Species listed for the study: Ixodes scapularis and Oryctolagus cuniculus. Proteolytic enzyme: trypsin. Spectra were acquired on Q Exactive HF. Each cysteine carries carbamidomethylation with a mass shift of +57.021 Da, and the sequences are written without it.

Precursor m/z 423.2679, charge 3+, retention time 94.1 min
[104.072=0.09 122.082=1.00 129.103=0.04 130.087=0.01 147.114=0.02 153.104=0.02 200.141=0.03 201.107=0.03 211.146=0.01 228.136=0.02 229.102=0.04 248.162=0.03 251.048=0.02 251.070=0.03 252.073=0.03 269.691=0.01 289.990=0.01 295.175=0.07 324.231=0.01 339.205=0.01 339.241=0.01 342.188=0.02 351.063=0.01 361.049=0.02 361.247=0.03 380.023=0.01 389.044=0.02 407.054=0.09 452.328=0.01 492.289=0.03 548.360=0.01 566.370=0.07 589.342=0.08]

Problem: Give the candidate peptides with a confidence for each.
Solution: NLKPLLPMLTK
How sure: 99%

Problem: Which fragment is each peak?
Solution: 129.103: y(1)-H2O, 130.087: y(1)-NH3, 147.114: y(1), 200.141: a(2), 228.136: b(2), 248.162: y(2), 295.175: y(5)++, 324.231: internal PLL, 339.205: b(3)-NH3, 339.241: internal LKP, 342.188: internal LPM, 361.247: y(3), 452.328: internal LKPL, 492.289: y(4), 548.360: b(5)-H2O, 566.370: b(5), 589.342: y(5)

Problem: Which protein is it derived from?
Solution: Hemelipoglycoprotein, putative (IscW_ISCW021709, B7Q406, Ixodes scapularis), residues 1276 to 1286.

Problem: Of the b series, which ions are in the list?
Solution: b2 and b5.